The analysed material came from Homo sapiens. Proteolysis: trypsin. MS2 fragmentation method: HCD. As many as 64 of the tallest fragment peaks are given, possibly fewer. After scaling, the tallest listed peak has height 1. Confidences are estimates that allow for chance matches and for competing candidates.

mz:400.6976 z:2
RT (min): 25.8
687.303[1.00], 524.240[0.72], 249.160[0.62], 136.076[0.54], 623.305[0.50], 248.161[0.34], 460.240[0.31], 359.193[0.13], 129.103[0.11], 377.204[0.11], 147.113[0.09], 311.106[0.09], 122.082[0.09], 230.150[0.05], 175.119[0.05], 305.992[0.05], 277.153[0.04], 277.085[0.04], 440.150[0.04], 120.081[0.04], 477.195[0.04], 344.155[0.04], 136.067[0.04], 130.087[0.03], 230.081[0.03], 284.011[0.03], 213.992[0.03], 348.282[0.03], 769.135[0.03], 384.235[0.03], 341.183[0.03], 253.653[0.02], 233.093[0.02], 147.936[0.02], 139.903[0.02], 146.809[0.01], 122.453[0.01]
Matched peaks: 147.11: y_1 | 248.16: y_2 | 377.20: y_3 | 524.24: y_4 | 687.30: y_5 | 344.16: y_5^2+ | 277.15: b_2 | 129.10: y_1-18 | 130.09: y_1-17 | 230.15: y_2-18 | 359.19: y_3-18 | 460.24: y_4-64 | 623.31: y_5-64 | 249.16: a_2 | 277.09: M(ox)E internal | 311.11: YM(ox) internal | 440.15: YM(ox)E internal | 136.08: Imm-Y
Rank 1: LYM(ox)ETK, probability 99%
Modifications: oxidation on M3 | Monoisotopic mass: 799.3786 Da | Precursor mass error: +2.6 ppm | Backbone bonds with an ion: 5 of 5 | Protein match: Guanylate-binding protein 6 (GBP6, Q6ZN66) | Taxon: Homo sapiens | Order taken from the database: none